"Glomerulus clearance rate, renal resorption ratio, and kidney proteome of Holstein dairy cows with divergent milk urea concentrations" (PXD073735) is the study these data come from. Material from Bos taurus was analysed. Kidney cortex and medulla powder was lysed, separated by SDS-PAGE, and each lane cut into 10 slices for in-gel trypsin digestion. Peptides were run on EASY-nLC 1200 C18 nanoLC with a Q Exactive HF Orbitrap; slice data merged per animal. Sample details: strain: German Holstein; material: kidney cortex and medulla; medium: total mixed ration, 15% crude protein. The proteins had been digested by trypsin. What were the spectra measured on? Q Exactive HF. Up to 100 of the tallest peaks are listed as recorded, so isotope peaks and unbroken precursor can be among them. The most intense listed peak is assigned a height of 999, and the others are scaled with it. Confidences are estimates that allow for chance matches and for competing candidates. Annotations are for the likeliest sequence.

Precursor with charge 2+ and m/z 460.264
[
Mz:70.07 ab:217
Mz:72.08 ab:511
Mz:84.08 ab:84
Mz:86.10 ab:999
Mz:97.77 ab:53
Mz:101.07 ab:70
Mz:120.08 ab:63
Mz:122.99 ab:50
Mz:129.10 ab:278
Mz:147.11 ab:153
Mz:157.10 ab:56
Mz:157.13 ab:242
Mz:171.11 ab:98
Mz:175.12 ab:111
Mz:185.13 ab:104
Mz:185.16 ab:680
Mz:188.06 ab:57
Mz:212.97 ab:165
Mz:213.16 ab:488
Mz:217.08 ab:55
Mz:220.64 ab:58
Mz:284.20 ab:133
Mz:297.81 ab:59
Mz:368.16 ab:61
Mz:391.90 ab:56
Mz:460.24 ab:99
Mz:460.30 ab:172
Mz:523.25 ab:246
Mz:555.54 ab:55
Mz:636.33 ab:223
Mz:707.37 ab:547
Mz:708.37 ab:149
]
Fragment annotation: imm. V at 72.08, imm. L/I at 86.10, int LA-CO at 157.13, y1 at 175.12, int LA at 185.13, a2 at 185.16, b2 at 213.16, b3 at 284.20, y5 at 523.25, y6 at 636.33, y7 at 707.37, y7 isotope at 708.37
Best candidate: VLALSSSSR
Probability: 0.98
PTMs: none; Elemental formula: C38H70N12O14; Explained intensity: 69%; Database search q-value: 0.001; Source protein: ATP-binding cassette sub-family C member 6 (ABCC6, G5E626); Order not shown by the fragments: V1-L2